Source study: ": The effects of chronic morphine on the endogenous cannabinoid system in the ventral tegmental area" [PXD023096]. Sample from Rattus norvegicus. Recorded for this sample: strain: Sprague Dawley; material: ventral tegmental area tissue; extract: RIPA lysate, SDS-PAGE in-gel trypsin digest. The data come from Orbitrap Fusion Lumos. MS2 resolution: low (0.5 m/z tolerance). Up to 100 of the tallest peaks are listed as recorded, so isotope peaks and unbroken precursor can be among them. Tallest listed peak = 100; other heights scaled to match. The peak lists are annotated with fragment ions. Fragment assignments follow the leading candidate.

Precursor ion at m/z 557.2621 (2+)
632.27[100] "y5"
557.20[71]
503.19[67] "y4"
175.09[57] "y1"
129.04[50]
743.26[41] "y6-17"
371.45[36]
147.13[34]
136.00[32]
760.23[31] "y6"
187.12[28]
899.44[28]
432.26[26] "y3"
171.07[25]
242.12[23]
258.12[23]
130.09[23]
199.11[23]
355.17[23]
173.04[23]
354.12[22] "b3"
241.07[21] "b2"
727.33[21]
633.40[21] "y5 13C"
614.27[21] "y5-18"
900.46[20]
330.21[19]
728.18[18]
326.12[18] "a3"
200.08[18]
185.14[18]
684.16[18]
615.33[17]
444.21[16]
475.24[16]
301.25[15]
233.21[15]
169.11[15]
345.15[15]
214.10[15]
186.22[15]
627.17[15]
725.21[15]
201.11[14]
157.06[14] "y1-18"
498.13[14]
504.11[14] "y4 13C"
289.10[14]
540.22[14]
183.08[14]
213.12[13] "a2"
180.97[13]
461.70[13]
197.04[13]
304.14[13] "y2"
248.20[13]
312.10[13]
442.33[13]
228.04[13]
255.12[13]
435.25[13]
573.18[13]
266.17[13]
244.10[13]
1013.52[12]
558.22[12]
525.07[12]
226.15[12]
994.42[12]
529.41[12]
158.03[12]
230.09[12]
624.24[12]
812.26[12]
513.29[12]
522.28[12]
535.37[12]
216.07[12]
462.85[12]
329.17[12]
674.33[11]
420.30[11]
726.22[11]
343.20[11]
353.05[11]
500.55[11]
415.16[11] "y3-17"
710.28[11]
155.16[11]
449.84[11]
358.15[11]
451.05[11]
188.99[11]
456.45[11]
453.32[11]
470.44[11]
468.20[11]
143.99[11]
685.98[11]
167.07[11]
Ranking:
  (-17.03)-QELQEAQER, 0.99
PTMs: cyclisation to pyroglutamate on the N-terminus; Calculated mass: 1112.5098 Da; Precursor mass error: -0.2 ppm; Backbone bonds with an ion: 7 of 8; Protein match: Golgin subfamily A member 2 (Golga2, Q62839); Residues: 673-681; Taxon: Rattus norvegicus; Residues the ladder does not order: Q1-E2